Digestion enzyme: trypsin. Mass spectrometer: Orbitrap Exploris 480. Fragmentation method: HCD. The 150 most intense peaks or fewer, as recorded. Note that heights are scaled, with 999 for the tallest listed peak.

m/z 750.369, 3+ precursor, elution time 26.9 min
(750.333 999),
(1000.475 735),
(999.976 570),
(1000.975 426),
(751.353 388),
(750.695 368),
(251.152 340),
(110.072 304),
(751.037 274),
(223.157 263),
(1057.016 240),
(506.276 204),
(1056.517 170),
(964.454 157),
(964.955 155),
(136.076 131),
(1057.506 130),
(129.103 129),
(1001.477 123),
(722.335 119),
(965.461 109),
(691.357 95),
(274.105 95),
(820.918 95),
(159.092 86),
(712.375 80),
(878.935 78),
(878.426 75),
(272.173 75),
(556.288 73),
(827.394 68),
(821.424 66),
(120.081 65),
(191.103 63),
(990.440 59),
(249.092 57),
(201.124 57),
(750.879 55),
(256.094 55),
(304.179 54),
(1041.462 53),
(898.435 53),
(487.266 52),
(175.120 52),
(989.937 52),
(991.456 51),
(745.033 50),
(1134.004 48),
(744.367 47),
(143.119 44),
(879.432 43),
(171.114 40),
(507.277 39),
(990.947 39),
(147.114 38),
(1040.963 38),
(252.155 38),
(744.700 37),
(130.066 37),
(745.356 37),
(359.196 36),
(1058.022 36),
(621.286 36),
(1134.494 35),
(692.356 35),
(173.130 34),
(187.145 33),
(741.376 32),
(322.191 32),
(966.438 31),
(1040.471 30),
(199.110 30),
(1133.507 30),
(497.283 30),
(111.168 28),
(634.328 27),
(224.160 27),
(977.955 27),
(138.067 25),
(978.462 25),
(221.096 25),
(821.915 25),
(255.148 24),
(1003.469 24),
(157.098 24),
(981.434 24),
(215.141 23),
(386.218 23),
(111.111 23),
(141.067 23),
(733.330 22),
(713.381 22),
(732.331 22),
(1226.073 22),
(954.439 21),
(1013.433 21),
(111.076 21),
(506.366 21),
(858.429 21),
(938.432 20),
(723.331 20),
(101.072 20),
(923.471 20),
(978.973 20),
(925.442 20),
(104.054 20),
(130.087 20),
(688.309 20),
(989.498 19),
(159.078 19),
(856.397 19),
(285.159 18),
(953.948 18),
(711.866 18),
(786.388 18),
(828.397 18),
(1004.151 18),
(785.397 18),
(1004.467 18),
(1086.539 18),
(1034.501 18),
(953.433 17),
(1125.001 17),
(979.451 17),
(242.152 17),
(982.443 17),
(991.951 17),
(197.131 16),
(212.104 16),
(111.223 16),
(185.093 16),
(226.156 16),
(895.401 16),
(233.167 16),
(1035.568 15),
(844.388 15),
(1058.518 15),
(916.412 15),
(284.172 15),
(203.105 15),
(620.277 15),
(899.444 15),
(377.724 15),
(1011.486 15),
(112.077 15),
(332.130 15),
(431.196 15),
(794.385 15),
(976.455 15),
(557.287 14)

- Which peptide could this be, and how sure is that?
  HLAGDDAFFTAYGERTPGAPR [almost certain]

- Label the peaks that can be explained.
  110.072 is H immonium; 111.076 is H immonium isotope; 120.081 is F immonium; 136.076 is Y immonium; 171.114 is internal TP-CO; 175.120 is y1+; 199.110 is internal TP; 223.157 is a2+; 224.160 is a2+ isotope; 242.152 is internal LAG; 251.152 is b2+; 252.155 is b2+ isotope; 255.148 is y2-NH3+; 272.173 is y2+; 304.179 is b3-H2O+; 322.191 is b3+; 377.724 is y7++; 497.283 is y5+; 711.866 is y13++; 744.367 is parent-H2O+++; 744.700 is parent-H2O+++ isotope; 745.033 is parent-H2O+++ 2nd isotope; 785.397 is y14++; 820.918 is y15++; 821.424 is y15++ isotope; 878.426 is y16++; 878.935 is y16++ isotope; 879.432 is y16++ 2nd isotope; 923.471 is y9-NH3+; 925.442 is b17++; 953.948 is b18++; 964.454 is y18++; 964.955 is y18++ isotope; 965.461 is y18++ 2nd isotope; 999.976 is y19++; 1000.475 is y19++ isotope; 1000.975 is y19++ 2nd isotope; 1001.477 is y19++ 3rd isotope; 1056.517 is y20++; 1057.016 is y20++ isotope; 1086.539 is y10-NH3+

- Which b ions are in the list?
  b2, b3, b17 and b18.